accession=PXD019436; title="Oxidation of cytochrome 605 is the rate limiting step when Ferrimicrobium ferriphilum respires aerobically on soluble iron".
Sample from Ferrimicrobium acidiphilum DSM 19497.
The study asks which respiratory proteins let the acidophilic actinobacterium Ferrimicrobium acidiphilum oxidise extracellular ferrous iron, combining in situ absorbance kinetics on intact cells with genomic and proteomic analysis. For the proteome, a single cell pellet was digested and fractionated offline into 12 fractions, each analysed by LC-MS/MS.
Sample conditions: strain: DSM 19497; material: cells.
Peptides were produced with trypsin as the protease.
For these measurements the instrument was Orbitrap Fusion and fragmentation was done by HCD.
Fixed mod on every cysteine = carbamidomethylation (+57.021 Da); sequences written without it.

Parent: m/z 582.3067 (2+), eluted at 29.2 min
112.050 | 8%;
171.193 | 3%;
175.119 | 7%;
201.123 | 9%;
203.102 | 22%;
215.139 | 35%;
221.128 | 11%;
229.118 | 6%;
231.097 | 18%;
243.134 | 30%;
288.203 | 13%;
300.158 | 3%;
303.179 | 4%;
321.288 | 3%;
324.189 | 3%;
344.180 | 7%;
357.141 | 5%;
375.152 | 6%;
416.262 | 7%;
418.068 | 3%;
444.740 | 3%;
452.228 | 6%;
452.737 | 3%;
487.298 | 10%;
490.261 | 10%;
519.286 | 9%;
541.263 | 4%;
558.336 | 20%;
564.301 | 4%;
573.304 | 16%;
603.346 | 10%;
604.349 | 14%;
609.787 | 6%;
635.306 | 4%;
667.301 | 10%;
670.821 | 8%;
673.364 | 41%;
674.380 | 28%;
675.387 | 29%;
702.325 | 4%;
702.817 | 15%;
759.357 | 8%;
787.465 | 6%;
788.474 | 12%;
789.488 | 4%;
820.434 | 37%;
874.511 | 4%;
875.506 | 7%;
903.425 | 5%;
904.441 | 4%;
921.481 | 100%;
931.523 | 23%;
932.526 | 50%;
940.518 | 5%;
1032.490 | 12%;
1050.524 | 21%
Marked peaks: 175.119 y1 | 303.179 y2 | 416.262 y3 | 487.298 y4 | 558.336 y5 | 673.364 y6 | 820.434 y7 | 921.481 y8 | 1050.524 y9 | 243.134 b2 | 344.180 b3 | 215.139 a2 | 573.304 p-H2O++ | 203.102 internal ET-CO | 231.097 internal ET
ID: IETFDAALQR - 99%
PTMs: none
Molecular formula: C51H82N14O17
Precursor error: +0.5 ppm
Intensity explained: 50%
Cleavages seen: 9 of 9
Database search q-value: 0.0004
Taxon: Ferrimicrobium acidiphilum
Peptide ends: one end was not made by the enzyme
Residues the ladder does not order: none